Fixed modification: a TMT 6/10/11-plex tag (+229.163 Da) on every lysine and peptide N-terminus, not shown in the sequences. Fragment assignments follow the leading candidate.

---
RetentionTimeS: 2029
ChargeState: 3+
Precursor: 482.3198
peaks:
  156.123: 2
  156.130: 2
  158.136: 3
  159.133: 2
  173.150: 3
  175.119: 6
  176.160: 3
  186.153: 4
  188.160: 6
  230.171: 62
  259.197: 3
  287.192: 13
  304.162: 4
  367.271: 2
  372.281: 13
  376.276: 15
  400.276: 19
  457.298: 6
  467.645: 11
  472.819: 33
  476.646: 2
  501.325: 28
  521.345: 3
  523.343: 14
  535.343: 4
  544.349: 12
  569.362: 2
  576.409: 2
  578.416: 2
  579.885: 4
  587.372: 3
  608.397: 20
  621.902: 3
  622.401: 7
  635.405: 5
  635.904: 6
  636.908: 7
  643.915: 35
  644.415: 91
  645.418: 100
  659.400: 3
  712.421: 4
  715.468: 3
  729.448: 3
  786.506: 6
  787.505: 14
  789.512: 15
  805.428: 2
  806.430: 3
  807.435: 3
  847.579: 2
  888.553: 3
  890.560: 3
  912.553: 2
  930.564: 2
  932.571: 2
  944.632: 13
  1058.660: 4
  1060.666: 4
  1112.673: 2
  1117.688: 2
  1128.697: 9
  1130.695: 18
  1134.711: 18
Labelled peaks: 376.276 y(1) +K, 367.271 y(2)²⁺ +K, 847.579 y(3) +N, 944.632 y(4) +P, 472.819 y(4)²⁺, 523.343 y(5)²⁺ +T, 579.885 y(6)²⁺ +L, 287.192 b(1) +G, 400.276 b(2) +L, 501.325 b(3) +T, 712.421 b(5) +PN, 535.343 b(6)²⁺ +K, 259.197 a(1), 372.281 a(2), 476.646 precursor-NH3³⁺, 569.362 internal PNK, 230.171 cleaved tag
Top hit: GLTPNKK
Reliability: near certain, 99%
Mods: only the fixed ones
Molecular formula: C57[13C]12H120N13[15N]3O16
Calculated monoisotopic mass: 1443.9382 Da
Precursor mass error: -0.4 ppm
Matched intensity: 33%
Cleavages seen: 6 of 6
Order not fixed by the main ion series: none

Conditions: The sample originates from Drosophila melanogaster. The sample: run type: fraction series; strain: w1118; material: thorax (skeletal muscle), male; mixed conditions: age 1 week and 8 weeks; fraction: 9. Peptides were generated by digestion with trypsin. Instrument = Orbitrap Fusion; fragmentation = HCD.